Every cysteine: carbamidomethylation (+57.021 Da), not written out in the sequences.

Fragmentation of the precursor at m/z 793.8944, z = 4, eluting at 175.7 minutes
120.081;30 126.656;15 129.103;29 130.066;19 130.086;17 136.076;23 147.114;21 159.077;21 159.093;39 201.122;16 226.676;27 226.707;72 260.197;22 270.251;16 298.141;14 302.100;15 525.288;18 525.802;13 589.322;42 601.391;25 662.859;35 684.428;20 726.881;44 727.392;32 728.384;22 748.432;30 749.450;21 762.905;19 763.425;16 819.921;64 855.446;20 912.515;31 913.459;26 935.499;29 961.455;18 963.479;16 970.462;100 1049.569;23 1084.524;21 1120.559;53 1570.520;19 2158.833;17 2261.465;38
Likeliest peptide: RLEEASLLHQFQADADDIDAWM(+15.99)LDILK
Estimated confidence: very strong
Elemental formula: C140H218N36O46S
Calculated monoisotopic mass: 3171.5547 Da
Mass error: -1.9 ppm
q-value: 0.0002
Protein: Spectrin beta chain, non-erythrocytic 1 (SPTBN1, Q01082)
Protein's organism: Homo sapiens
Order not fixed by the main ion series: R1-L8, A13-D14, A20-W21, L23-I25
Annotated peaks: 147.114 (y1); 260.197 (y2); 601.391 (y5); 748.432 (y6); 1120.559 (y9); 912.515 (b8); 1049.569 (b9); 525.288 (b9 2+); 589.322 (b10 2+); 662.859 (b11 2+); 726.881 (b12 2+); 819.921 (b14 2+); 855.446 (b15 2+); 970.462 (b17 2+); 1084.524 (b19 2+); 129.103 (y1-H2O); 130.086 (y1-NH3); 684.428 (y6-CH4SO); 961.455 (b17-H2O 2+); 159.077 (int AS); 201.122 (int SL); 302.100 (int DAD); 120.081 (F immonium); 159.093 (W immonium)

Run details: Sample: Homo sapiens. Sample conditions: strain: HEK293T; material: nuclear extract; extract: pull-down with biotinylated G4-containing core promoter DNA; treatment: TMPyP4; dose: 20 µM. Proteins were cut into peptides with trypsin. Instrument and fragmentation method: Orbitrap Exploris 480, HCD.